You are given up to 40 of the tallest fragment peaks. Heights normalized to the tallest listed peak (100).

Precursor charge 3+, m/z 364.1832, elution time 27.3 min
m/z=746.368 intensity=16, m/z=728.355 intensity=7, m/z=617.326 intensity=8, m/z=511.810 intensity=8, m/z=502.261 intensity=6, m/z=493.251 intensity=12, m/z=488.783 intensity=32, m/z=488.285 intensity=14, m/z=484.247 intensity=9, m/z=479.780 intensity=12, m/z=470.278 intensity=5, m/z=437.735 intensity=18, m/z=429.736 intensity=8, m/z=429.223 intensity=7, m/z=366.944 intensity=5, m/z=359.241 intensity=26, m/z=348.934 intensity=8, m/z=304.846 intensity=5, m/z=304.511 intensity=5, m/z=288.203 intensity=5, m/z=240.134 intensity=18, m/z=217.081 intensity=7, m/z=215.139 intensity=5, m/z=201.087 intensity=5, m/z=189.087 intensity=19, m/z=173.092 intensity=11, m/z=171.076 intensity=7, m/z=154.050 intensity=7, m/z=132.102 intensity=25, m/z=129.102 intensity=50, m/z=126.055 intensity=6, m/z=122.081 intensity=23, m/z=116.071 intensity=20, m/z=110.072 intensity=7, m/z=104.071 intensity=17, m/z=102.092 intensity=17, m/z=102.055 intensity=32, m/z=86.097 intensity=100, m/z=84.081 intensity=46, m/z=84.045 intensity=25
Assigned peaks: {"y1": 132.102, "y2": 288.203, "y3": 359.241, "y4": 488.285, "y5": 617.326, "y6": 746.368, "y7^2+": 437.735, "y8^2+": 502.261, "b2": 217.081, "b3^2+": 173.092, "y4-18": 470.278, "y6-18": 728.355, "y7-17^2+": 429.223, "y8-18^2+": 493.251, "a2": 189.087, "int. EA": 201.087, "imm(E-18)": 84.045, "imm(K-17)": 84.081, "imm(L/I)": 86.097, "imm(E)": 102.055}
Assignment: SEKEEEARL (99%)
Monoisotopic mass: 1089.5302 Da
Mass error: -2.2 ppm
Intensity explained: 59%
Backbone bonds with an ion: 8 of 8
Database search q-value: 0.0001
From protein: Pescadillo homolog (PES1, O00541)
Precursor neutral mass: 1089.528 Da
Order not shown by the fragments: none

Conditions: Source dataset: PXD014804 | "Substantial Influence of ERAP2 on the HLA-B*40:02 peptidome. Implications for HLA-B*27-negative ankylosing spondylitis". The biological material was derived from Homo sapiens. The peptides were analyzed without enzymatic digestion. Instrument: Q Exactive; fragmentation: HCD.